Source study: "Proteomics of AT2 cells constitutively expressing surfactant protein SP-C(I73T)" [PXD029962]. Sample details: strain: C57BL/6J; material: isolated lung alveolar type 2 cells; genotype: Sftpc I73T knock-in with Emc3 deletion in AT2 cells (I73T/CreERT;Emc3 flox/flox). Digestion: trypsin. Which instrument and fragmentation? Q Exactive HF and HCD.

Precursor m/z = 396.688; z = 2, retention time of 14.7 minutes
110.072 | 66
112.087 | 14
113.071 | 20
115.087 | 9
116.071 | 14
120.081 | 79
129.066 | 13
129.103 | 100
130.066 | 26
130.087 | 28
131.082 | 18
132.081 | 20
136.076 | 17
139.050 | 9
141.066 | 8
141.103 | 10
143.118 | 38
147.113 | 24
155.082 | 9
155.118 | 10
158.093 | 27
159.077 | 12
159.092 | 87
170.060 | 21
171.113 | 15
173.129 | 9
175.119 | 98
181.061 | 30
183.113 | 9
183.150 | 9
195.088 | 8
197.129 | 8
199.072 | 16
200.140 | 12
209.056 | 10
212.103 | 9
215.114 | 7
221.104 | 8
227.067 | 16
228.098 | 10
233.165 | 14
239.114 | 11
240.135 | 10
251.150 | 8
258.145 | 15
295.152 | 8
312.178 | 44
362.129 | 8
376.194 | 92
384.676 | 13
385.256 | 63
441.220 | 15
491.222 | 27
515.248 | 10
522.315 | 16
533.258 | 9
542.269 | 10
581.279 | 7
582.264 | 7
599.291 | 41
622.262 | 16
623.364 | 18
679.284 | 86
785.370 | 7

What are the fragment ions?
175.119 [y1], 376.194 [y4], 679.284 [y7], 143.118 [a2], 158.093 [y1-NH3], 491.222 [y5], 622.262 [y6], 171.113 [b2], 112.087 [immonium R-NH3], 215.114 [y2-NH3]

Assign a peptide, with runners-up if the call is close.
IGMDGSGR
Match probability: 99%
Likely also present: EDGTWGTEHR, charge 3, m/z 396.51; its peaks: 312.178 [y2], 441.220 [y3], 542.269 [y4], 599.291 [y5], 785.370 [y6]